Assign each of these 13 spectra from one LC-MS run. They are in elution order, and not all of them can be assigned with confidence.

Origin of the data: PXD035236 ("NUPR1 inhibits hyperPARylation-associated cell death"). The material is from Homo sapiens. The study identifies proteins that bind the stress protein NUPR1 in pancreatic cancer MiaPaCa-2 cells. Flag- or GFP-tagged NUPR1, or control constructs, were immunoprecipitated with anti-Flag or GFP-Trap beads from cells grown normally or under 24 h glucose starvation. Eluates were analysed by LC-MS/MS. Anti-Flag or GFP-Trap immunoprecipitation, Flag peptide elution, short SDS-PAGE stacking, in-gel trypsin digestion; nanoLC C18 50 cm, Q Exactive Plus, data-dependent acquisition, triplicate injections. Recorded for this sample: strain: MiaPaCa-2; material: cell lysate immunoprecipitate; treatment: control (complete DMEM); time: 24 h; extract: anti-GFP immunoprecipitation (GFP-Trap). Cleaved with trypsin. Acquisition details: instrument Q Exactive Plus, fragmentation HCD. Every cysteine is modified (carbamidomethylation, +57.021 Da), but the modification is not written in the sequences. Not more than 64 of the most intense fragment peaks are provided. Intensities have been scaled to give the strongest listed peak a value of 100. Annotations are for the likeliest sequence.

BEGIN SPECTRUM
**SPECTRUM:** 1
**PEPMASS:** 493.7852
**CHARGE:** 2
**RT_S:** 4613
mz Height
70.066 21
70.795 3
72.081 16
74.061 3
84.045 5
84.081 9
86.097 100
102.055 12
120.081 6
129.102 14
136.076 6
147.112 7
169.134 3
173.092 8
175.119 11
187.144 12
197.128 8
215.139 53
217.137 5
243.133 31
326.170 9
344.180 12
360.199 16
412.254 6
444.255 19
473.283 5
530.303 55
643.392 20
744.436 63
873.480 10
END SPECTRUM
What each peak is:
175.119	y1
360.199	y3
473.283	y4
530.303	y5
643.392	y6
744.436	y7
873.480	y8
243.133	b2
344.180	b3
326.170	b3-H2O
215.139	a2
74.061	immonium T
84.045	immonium E-H2O
86.097	immonium L/I
102.055	immonium E
Match: LETLGIGQR
How sure: near certain, 99%
Also possible: none close
Bond coverage: 7 of 8
Protein: Methionine adenosyltransferase 2 subunit beta (MAT2B, Q9NZL9)
Position in protein: 300-308

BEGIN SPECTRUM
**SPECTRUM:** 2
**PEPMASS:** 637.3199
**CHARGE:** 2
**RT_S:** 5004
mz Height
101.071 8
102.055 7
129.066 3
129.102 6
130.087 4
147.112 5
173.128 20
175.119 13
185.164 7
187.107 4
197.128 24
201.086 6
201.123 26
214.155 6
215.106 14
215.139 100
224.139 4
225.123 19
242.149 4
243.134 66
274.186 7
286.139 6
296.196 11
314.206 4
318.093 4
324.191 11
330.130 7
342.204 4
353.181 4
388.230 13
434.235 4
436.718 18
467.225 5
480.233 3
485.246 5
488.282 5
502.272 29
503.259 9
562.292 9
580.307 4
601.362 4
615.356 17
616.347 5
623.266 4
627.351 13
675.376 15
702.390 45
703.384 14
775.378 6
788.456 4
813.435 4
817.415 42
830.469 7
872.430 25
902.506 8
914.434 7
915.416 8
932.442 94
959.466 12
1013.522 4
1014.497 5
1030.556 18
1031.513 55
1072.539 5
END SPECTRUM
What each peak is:
147.112	y1
932.442	y8
1031.513	y9
243.134	b2
342.204	b3
627.351	b5
129.102	y1-H2O
130.087	y1-NH3
914.434	y8-H2O
915.416	y8-NH3
1014.497	y9-NH3
225.123	b2-H2O
324.191	b3-H2O
215.139	a2
314.206	a3
102.055	immonium E
Match: LEVREDPSSNK
How sure: likely, 70%
Also possible: none close
Probable second peptide in the scan: QLQNIIQATSR (2+, m/z 636.36): y1 175.119, b2 242.149, y4 434.235, y5 562.292, y6 675.376, y8 902.506

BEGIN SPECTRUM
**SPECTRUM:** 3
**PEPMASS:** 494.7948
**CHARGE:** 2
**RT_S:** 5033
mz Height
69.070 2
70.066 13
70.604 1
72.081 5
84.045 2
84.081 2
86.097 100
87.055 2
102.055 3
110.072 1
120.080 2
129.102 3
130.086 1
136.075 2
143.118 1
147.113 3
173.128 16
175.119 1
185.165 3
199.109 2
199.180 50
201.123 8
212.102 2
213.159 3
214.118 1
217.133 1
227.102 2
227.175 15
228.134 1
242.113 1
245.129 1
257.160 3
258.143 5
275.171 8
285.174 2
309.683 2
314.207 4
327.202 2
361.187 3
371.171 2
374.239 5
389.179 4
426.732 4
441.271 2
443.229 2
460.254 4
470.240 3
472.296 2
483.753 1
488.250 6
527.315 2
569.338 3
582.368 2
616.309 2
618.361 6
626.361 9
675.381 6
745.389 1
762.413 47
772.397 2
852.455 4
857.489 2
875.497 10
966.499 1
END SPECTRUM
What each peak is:
147.113	y1
275.171	y2
374.239	y3
618.361	y5
309.683	y5²⁺
675.381	y6
762.413	y7
875.497	y8
227.175	b2
314.207	b3
129.102	y1-H2O
130.086	y1-NH3
257.160	y2-H2O
258.143	y2-NH3
745.389	y7-NH3
857.489	y8-H2O
199.180	a2
173.128	int LS-CO
201.123	int LS
217.133	int PF-CO
228.134	int VQ
242.113	int SGP
245.129	int PF
389.179	int SGPF
70.066	immonium P
72.081	immonium V
84.045	immonium Q-NH3
84.081	immonium K-NH3
86.097	immonium L/I
120.080	immonium F
Match: ILSGPFVQK
How sure: near certain, 99%
Also possible: none close
Bond coverage: 7 of 8
Protein: Trifunctional purine biosynthetic protein adenosine-3 (GART, P22102)
Position in protein: 898-906

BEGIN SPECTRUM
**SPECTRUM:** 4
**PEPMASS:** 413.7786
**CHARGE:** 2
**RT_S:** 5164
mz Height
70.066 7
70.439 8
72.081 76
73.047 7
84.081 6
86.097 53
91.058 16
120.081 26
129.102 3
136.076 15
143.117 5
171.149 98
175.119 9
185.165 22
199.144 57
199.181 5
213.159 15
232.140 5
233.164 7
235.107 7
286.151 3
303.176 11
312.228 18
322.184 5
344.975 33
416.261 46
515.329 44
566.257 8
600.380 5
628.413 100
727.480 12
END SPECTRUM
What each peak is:
175.119	y1
232.140	y2
303.176	y3
416.261	y4
515.329	y5
628.413	y6
727.480	y7
199.144	b2
312.228	b3
286.151	y3-NH3
171.149	a2
185.165	int VL-CO
213.159	int VL
72.081	immonium V
86.097	immonium L/I
Match: VVLVLAGR
How sure: near certain, 99%
Also possible: none close
Bond coverage: 7 of 7
Protein: Large ribosomal subunit protein eL27 (RPL27, P61353)
Position in protein: 10-17

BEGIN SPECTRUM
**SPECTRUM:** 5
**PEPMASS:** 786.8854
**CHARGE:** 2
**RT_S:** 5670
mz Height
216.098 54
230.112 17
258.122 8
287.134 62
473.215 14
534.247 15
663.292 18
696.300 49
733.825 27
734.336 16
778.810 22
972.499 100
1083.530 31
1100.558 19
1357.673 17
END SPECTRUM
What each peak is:
534.247	y5
663.292	y6
972.499	y9
1100.558	y10
1357.673	y12
216.098	b2
287.134	b3
473.215	b4
1083.530	y10-NH3
258.122	int AW
Match: SQAWQPLVEGSENK
How sure: very likely, 90%
Also possible: none close
Bond coverage: 6 of 13
Protein: Supervillin (SVIL, O95425)
Position in protein: 928-941

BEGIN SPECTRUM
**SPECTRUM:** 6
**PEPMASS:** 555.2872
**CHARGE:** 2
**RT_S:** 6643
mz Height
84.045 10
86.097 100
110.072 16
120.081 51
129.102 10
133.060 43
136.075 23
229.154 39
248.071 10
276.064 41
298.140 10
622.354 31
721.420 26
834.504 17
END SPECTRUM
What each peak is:
622.354	y5
721.420	y6
834.504	y7
276.064	b2
129.102	y1-H2O
248.071	a2
84.045	immonium Q-NH3
86.097	immonium L/I
120.081	immonium F
Match: DCLVLQSFK
How sure: very likely, 90%
Also possible: none close
Bond coverage: 3 of 8

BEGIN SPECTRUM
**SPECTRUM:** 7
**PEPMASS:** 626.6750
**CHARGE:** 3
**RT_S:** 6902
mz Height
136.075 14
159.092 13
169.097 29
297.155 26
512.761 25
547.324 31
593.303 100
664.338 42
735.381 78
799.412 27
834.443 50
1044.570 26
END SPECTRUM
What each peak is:
593.303	y5
297.155	y5²⁺
664.338	y6
735.381	y7
834.443	y8
547.324	b6
1044.570	b11
169.097	int PA
136.075	immonium Y
Match: PLPPAAIESPAVAAPAYSR
How sure: very likely, 90%
Also possible: none close
Bond coverage: 5 of 18

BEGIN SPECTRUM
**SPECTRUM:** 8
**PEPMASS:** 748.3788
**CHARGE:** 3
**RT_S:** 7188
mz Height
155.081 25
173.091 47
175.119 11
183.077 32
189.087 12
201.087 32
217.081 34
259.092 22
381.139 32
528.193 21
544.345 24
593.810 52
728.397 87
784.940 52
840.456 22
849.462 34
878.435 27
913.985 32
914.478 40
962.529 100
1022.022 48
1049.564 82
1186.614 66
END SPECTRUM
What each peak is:
175.119	y1
962.529	y8
1049.564	y9
1186.614	y10
593.810	y10²⁺
728.397	y13²⁺
784.940	y14²⁺
849.462	y15²⁺
913.985	y16²⁺
1022.022	y18²⁺
201.087	b2
840.456	y15-H2O²⁺
183.077	b2-H2O
528.193	b5-H2O
173.091	a2
189.087	int SE-CO
217.081	int SE
259.092	int EE
Match: EASEEELGLVHSPEYVSLVR
How sure: very likely, 90%
Also possible: none close
Bond coverage: 9 of 19
Protein: Polyamine deacetylase HDAC10 (HDAC10, Q969S8)
Position in protein: 54-73

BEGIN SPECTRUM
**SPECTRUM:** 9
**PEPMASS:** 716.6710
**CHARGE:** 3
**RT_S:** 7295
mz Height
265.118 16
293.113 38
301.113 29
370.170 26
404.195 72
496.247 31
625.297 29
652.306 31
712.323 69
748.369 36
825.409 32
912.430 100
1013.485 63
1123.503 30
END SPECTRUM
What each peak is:
404.195	y3
652.306	y5
912.430	y7
301.113	b3
1123.503	b11
Match: DGQLGLGHTEDIPYFTPCK
How sure: very likely, 90%
Also possible: none close
Bond coverage: 5 of 18
Protein: Secretion-regulating guanine nucleotide exchange factor (SERGEF, Q9UGK8)
Position in protein: 78-96

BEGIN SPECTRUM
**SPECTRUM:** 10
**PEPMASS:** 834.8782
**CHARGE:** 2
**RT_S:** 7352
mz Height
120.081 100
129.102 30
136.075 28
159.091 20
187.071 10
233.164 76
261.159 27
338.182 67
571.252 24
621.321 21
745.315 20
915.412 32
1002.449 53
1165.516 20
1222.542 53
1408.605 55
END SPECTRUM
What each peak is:
338.182	y2
745.315	y5
915.412	y7
1002.449	y8
1165.516	y9
1222.542	y10
1408.605	y12
261.159	b2
233.164	a2
187.071	int GE
120.081	immonium F
136.075	immonium Y
Match: LFGEGYSGLEYDYR
How sure: near certain, 99%
Also possible: none close
Bond coverage: 7 of 13
Protein: Amyloid protein-binding protein 2 (APPBP2, Q92624)
Position in protein: 505-518

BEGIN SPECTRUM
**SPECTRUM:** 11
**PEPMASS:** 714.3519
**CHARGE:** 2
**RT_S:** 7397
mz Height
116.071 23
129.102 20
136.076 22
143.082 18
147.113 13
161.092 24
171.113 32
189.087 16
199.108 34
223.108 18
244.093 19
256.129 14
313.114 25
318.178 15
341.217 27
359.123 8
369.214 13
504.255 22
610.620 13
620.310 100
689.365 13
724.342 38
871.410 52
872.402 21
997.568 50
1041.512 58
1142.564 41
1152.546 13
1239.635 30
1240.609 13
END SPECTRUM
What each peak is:
147.113	y1
318.178	y3
504.255	y4
724.342	y6
871.410	y7
1041.512	y9
1142.564	y10
620.310	y11²⁺
189.087	b2
129.102	y1-H2O
161.092	a2
171.113	int GL
199.108	int TP
256.129	int PTG
369.214	int PTGL
136.076	immonium Y
Match: STPTGLFGYWGNK
How sure: near certain, 99%
Also possible: none close
Bond coverage: 8 of 12
Protein: Inositol polyphosphate 5-phosphatase K (INPP5K, Q9BT40)
Position in protein: 117-129

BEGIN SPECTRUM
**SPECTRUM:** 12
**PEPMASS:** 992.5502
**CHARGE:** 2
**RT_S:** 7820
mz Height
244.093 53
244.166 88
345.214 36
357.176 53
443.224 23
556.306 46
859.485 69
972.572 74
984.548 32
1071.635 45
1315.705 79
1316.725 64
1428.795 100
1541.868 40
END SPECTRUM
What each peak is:
244.166	y2
345.214	y3
859.485	y8
972.572	y9
1071.635	y10
1315.705	y12
1428.795	y13
1541.868	y14
443.224	b4
556.306	b5
244.093	int NE
357.176	int NEI
Match: AKNEILDEVISLSQVTPK
How sure: very likely, 90%
Also possible: none close
Bond coverage: 8 of 17
Protein: Dynamin-like GTPase OPA1, mitochondrial (OPA1, O60313)
Position in protein: 597-614

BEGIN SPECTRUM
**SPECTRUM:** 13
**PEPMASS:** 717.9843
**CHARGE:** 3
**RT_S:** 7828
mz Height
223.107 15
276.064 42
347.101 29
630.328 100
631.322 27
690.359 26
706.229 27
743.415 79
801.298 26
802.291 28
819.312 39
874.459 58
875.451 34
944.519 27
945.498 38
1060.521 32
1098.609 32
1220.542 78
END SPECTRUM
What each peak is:
630.328	y5
743.415	y6
874.459	y7
945.498	y8
1060.521	y9
1220.542	y10
706.229	b6
819.312	b7
801.298	b7-H2O
802.291	b7-NH3
276.064	int CD
347.101	int CDA
Match: ECNMGNLICDAMINNNLR
How sure: very likely, 90%
Also possible: none close
Bond coverage: 8 of 17
Protein: 5'-nucleotidase (NT5E, P21589)
Position in protein: 357-374